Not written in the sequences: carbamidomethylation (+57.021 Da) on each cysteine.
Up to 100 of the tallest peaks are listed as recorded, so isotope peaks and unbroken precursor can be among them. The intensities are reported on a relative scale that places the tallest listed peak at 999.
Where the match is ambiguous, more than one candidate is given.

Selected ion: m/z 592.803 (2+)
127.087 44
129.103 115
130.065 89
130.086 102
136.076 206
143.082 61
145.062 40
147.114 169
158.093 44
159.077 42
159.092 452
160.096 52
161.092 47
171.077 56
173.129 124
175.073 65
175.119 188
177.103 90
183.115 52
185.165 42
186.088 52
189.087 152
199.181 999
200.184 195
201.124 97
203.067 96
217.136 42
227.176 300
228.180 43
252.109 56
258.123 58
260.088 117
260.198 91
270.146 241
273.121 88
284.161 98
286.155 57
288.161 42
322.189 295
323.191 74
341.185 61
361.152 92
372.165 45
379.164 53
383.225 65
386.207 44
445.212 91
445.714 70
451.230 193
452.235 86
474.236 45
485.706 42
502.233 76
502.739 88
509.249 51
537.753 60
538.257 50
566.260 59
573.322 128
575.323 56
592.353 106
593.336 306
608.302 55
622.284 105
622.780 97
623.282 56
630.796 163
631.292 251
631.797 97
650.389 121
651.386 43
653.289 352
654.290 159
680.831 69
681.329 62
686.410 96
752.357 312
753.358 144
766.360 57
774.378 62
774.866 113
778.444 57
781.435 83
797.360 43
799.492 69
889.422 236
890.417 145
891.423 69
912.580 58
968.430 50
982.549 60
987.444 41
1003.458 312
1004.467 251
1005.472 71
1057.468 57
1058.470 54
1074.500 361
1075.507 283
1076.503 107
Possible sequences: {"SDGFQGFSVIK": "90%"}
Elemental formula: C54H81N13O17 | Calculated monoisotopic mass: 1183.5873 Da | Residues whose order the peaks leave open: S1-D2, G6-V9
Labelled peaks:
ion	m/z
y1-H2O	129.103
y1-NH3	130.086
y1	147.114
a2	175.073
b2	203.067
b3	260.088
y2	260.198
y6	650.389
y6 isotope	651.386
y7	778.444
y9	982.549
Another precursor seems to contribute: ILSTVWANHVSDEFR (3+, m/z 591.97): y1 175.119, b2 227.176, y2 322.189, y3 451.230, y4 566.260, y5 653.289, y6 752.357, y7 889.422, y8 1003.458, y9 1074.500

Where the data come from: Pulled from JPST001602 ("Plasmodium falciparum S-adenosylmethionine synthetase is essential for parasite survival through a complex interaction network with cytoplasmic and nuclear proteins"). Recorded for this sample: organism: Plasmodium falciparum; strain: NF54; extract: streptavidin pull-down of biotinylated proteins; method: nanoLC-MS/MS Orbitrap Exploris 480 DDA positive mode. The protease used was trypsin. The technique used to fragment the peptides was HCD.